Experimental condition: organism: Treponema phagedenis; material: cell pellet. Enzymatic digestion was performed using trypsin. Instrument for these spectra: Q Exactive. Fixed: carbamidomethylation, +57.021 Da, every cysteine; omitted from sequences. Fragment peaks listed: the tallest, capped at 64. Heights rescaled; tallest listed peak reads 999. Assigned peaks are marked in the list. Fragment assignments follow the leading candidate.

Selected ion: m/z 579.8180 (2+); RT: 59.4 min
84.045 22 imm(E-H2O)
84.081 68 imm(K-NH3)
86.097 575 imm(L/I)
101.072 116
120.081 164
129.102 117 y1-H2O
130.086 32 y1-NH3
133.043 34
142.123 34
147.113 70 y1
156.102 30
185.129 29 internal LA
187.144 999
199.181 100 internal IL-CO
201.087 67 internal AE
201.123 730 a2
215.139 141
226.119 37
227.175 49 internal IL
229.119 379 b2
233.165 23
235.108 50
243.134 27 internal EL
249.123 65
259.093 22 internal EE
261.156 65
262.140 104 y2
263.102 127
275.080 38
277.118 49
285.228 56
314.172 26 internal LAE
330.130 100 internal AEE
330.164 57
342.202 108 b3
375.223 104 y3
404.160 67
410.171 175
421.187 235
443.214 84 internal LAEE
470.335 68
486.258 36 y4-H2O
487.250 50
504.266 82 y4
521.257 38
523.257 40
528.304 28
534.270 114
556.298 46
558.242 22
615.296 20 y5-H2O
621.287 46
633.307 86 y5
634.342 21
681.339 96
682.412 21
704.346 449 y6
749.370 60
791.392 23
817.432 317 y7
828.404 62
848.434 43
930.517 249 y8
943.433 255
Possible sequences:
* DILLAEELDK (confidence 0.99)
Elemental formula: C51H87N11O19
Matched intensity: 53%
Observed mass: 1157.621 Da
Order not fixed by the main ion series: D1-I2
Apparently also in the isolation window: TIDFFLCNK (2+), giving 215.139 b2, 261.156 y2, 330.164 b3, 421.187 y3, 534.270 y4, 681.339 y5, 828.404 y6, 943.433 y7